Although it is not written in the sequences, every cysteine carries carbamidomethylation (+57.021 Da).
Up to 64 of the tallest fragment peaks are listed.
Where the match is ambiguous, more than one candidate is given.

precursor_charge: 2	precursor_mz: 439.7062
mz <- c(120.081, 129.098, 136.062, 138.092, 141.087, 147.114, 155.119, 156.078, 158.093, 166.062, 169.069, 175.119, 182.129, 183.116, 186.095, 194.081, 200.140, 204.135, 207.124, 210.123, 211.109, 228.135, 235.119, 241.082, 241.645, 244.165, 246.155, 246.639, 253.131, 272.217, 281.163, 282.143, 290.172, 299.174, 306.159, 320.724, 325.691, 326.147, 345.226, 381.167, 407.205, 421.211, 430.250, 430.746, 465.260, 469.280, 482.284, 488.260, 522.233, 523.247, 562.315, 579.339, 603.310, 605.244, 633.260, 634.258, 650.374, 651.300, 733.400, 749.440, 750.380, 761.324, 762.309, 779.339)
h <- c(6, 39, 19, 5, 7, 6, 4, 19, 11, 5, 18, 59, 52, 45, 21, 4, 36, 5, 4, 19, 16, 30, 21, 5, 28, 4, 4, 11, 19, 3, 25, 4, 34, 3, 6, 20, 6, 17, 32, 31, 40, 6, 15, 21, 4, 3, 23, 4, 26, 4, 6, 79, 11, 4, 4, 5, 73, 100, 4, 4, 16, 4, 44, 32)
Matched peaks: 175.119 is y1; 306.159 is y2; 407.205 is y3; 522.233 is y4; 326.147 is y5(2+); 779.339 is y6; 228.135 is b2; 158.093 is y1-NH3; 633.260 is y5-H2O; 634.258 is y5-NH3; 761.324 is y6-H2O; 762.309 is y6-NH3; 381.167 is y6-H2O(2+); 210.123 is b2-H2O; 211.109 is b2-NH3; 200.140 is a2
Likeliest peptide: VQEDTMR (confidence 99%)
Mods: none
Calculated monoisotopic mass: 877.3964 Da
Explained intensity: 31%
Bonds covered: 6 of 6
Protein's organism: Brucella abortus
Precursor neutral mass: 877.398 Da
Residues the ladder does not order: none

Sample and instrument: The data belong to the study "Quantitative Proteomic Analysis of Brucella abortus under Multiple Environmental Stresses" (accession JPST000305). The analysed material came from Brucella abortus. Sample details: strain: 104-M; material: cells. The protease here was trypsin. MS instrument: Q Exactive.